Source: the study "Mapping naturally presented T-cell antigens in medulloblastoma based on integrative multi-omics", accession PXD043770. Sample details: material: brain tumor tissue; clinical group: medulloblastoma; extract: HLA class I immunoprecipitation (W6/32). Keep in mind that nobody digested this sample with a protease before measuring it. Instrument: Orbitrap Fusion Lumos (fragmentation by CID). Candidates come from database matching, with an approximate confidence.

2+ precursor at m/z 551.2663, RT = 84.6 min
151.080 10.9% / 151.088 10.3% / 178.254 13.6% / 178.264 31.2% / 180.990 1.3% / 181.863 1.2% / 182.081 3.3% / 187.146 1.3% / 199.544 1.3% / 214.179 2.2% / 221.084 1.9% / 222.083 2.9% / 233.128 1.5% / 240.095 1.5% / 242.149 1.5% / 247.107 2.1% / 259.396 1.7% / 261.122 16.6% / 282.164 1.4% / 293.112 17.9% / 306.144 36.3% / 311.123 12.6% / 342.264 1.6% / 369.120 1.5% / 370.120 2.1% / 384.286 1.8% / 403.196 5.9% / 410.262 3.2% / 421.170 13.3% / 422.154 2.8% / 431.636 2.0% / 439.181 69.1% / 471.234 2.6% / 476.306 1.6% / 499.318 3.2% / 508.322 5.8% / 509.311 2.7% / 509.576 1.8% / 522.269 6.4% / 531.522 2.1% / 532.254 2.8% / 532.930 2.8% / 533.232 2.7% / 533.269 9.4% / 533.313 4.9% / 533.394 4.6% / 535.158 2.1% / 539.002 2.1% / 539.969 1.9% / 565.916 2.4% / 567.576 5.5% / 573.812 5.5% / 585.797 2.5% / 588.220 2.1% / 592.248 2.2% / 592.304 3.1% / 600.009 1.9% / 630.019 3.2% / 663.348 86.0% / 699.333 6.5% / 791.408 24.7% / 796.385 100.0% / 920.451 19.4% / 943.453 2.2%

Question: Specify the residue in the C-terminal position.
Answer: Tyrosine, written Y.

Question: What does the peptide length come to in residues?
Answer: Residues: 9.

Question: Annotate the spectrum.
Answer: 182.081 = y1 +Y, 311.123 = y2 +E, 439.181 = y3 +Q, 699.333 = y5 +FL, 796.385 = y6 +P, 943.453 = y7 +F, 306.144 = b3 +SAF, 403.196 = b4 +P, 663.348 = b6 +FL, 791.408 = b7 +Q, 920.451 = b8 +E, 293.112 = y2-H2O, 421.170 = y3-H2O, 422.154 = y3-NH3, 532.254 = b5-H2O, 242.149 = int(LQ)

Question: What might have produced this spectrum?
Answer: SAFPFLQEY, probability 99%

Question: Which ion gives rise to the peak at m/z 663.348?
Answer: That peak, m/z 663.348, is b6: the first 6 residues (SAFPFL), charge 1+.

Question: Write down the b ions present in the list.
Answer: b3, b4, b6, b7 and b8.

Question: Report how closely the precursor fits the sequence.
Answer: The expected m/z is 551.2662, making the error +0.2 ppm.

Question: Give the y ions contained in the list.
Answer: y1, y2, y3, y5, y6 and y7.